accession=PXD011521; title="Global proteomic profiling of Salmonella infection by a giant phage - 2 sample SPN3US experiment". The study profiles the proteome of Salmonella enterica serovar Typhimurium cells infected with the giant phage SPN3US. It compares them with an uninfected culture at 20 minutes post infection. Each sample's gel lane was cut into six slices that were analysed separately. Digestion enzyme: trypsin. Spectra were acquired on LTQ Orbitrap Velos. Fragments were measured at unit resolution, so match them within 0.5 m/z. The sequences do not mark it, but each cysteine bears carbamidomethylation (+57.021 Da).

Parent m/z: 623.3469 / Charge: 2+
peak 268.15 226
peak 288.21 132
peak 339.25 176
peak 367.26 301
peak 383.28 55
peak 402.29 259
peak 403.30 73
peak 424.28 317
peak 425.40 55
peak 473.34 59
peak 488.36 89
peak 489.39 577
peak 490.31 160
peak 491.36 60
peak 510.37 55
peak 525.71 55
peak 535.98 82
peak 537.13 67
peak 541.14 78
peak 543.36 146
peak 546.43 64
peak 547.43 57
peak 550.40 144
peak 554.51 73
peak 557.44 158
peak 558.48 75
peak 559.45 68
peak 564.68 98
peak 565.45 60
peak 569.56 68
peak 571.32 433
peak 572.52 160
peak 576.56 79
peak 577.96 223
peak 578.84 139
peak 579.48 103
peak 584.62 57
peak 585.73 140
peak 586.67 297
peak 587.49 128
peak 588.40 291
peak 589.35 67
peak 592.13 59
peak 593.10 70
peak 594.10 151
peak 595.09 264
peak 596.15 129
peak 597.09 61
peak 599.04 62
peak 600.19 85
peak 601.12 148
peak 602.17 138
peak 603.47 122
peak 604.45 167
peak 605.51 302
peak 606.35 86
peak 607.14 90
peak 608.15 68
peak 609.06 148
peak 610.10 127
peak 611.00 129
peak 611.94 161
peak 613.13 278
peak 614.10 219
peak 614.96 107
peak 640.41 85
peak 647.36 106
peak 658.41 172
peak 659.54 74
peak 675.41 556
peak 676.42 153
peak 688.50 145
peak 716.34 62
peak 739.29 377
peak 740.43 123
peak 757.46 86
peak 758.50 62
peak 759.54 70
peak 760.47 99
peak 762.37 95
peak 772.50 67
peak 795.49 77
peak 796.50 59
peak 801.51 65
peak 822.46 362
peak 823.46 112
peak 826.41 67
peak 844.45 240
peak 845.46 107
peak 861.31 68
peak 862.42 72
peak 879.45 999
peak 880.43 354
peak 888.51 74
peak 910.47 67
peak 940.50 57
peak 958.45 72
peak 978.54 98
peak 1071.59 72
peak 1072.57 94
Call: [Delta:H(2)C(2)]-AGLVGFSVSNLR (0.85)
Modifications: an acetaldehyde adduct on the N-terminus; Calculated mass: 1244.6877 Da; Intensity explained: 49%; Backbone bonds with an ion: 10 of 11; Precursor neutral mass: 1244.679 Da; Stretches of unproven order: A1-G2
Peaks accounted for: 879.45 y8, 489.39 y4, 675.41 y6, 571.32 b6, 822.46 y7, 880.43 y8 isotope, 424.28 b5, 367.26 b4, 588.40 y5, 402.29 y3, 844.45 b9, 268.15 b3, 339.25 a4, 658.41 b7, 490.31 y4 isotope, 572.52 b6 isotope, 676.42 y6 isotope, 543.36 a6, 288.21 y2, 823.46 y7 isotope, 845.46 b9 isotope, 978.54 y9, 757.46 b8, 640.41 b7-H2O, 659.54 b7 isotope, 403.30 y3 isotope, 958.45 b10, 862.42 y8-NH3, 1071.59 b11, 589.35 y5 isotope, 826.41 b9-H2O, 546.43 y10++, 940.50 b10-H2O, 425.40 b5 isotope